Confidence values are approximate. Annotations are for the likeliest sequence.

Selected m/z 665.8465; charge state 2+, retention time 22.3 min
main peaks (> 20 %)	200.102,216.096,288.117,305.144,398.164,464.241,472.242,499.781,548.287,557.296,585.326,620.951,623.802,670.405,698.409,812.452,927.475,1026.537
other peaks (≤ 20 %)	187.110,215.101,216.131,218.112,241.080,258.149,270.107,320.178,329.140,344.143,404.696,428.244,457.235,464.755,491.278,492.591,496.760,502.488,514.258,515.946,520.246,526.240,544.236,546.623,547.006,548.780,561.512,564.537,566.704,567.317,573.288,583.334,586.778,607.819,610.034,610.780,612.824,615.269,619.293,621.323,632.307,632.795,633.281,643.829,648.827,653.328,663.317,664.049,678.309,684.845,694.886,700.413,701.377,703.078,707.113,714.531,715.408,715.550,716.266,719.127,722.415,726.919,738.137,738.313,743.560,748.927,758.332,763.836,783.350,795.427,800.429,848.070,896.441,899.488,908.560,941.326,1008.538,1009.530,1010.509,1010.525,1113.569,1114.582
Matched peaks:
| m/z | ion |
|---|---|
| 218.112 | y2 +QA |
| 305.144 | y3 +S |
| 633.281 | y6 +NDV |
| 215.101 | b2 +VD |
| 344.143 | b3 +E |
| 472.242 | b4 +K |
| 585.326 | b5 +I |
| 698.409 | b6 +L |
| 812.452 | b7 +N |
| 927.475 | b8 +D |
| 464.241 | b8^2+ |
| 1026.537 | b9 +V |
| 1113.569 | b10 +S |
| 557.296 | b10^2+ |
| 621.323 | b11^2+ +Q |
| 200.102 | y2-H2O |
| 288.117 | y3-NH3 |
| 615.269 | y6-H2O |
| 567.317 | b5-H2O |
| 795.427 | b7-NH3 |
| 1008.538 | b9-H2O |
| 1009.530 | b9-NH3 |
| 548.287 | b10-H2O^2+ |
| 548.780 | b10-NH3^2+ |
| 187.110 | a2 |
| 216.096 | internal-SQ |
| 1010.525 | b9-NH3 isotope |
First choice: VDEKILNDVSQA 99%
Mods: none
Theoretical neutral mass: 1329.6776 Da
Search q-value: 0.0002
Protein: Peroxisomal carnitine O-octanoyltransferase (Crot, Q9DC50)
Residues: 372-383
Precursor neutral mass: 1329.678 Da
Residues the ladder does not order: V1-D2

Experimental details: The specimen is from Mus musculus. Sample details: material: kidney; extract: endogenous peptide extract. No protease was added before measurement. Instrument used: timsTOF HT.